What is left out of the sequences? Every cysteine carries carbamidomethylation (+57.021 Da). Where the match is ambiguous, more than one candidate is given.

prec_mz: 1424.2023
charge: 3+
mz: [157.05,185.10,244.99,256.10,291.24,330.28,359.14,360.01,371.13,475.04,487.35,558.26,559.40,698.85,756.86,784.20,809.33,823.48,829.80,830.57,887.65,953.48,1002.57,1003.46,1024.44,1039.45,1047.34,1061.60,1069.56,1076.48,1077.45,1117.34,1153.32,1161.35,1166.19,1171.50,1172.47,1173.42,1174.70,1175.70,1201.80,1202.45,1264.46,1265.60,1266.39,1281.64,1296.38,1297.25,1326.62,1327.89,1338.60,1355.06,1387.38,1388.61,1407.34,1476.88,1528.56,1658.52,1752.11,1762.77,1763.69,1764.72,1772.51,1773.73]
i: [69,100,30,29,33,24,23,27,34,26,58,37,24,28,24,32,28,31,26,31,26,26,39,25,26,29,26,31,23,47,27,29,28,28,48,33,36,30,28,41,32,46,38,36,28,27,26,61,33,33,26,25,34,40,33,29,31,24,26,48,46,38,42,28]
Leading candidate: unassigned
Observed mass: 4269.585 Da

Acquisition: The sample material stems from Homo sapiens. The instrument in this experiment was Orbitrap Fusion. Fragment tolerance: 0.5 m/z.